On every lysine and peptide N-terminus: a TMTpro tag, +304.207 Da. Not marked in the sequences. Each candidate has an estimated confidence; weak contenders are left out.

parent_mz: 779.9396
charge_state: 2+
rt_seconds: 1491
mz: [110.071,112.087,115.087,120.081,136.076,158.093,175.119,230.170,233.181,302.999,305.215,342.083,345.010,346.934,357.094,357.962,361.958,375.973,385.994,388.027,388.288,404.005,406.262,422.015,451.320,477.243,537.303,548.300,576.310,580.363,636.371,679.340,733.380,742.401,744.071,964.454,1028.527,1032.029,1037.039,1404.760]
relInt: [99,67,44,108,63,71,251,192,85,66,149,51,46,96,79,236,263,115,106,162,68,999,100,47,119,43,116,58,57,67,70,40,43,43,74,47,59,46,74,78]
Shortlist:
1. TMVSQQEK [90%]
Calculated mass: 1557.8682 Da; Mass error: -2.3 ppm; Share of listed intensity explained: 14%; Bonds covered: 5 of 7; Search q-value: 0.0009; Protein match: ATP-binding cassette sub-family D member 3 (ABCD3, P28288); Measured neutral mass: 1557.865 Da
Marked peaks:
305.22 cleaved tag
406.26 b1
451.32 y1
537.30 b2
580.36 y2
636.37 b3

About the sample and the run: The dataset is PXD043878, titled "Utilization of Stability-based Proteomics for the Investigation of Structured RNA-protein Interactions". Taxon: Homo sapiens. Sample details: strain: LNCaP; material: nuclear lysate. The peptides result from digestion with trypsin. The measurements used Orbitrap Exploris 480 as the mass spectrometer and HCD for fragmentation.